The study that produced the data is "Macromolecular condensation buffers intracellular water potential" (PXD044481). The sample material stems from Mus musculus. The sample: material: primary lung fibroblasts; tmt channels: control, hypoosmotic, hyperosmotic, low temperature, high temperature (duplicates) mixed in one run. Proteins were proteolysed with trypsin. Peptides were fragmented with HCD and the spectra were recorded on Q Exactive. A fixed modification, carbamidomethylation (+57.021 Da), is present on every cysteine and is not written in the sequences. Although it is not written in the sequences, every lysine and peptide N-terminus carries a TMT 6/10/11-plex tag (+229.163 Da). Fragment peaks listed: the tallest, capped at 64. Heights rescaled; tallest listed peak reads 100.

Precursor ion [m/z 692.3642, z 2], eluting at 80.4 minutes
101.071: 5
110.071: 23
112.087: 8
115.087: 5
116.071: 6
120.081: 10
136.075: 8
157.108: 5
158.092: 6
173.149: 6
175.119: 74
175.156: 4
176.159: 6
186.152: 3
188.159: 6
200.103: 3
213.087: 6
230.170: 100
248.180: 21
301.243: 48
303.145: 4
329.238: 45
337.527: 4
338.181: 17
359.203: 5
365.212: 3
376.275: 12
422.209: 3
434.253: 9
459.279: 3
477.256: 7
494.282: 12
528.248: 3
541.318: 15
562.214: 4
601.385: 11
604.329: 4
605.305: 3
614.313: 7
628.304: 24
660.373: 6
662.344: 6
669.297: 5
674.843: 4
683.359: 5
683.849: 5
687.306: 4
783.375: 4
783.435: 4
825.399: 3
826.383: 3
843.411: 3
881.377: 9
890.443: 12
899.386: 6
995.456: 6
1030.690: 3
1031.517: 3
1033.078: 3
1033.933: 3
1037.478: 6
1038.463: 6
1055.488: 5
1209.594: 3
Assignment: VPDFSDYRR, 80%
Observed mass: 1382.714 Da
Annotated peaks: immonium R-NH3 at 112.087, immonium F at 120.081, immonium Y at 136.075, y1-H2O at 157.108, y1-NH3 at 158.092, y1 at 175.119, internal-PD at 213.087, whole tag at 230.170, a1 at 301.243, b1 at 329.238, y6++ at 422.209, y3-NH3 at 477.256, y3 at 494.282, y8++ at 528.248, b3 at 541.318, internal-PDFSD at 562.214, b8++ at 605.305, parent-H2O++ at 683.359, parent-NH3++ at 683.849, y6-H2O at 825.399, y6-NH3 at 826.383, y6 at 843.411, b6 at 890.443, y8-H2O at 1037.478, y8-NH3 at 1038.463, y8 at 1055.488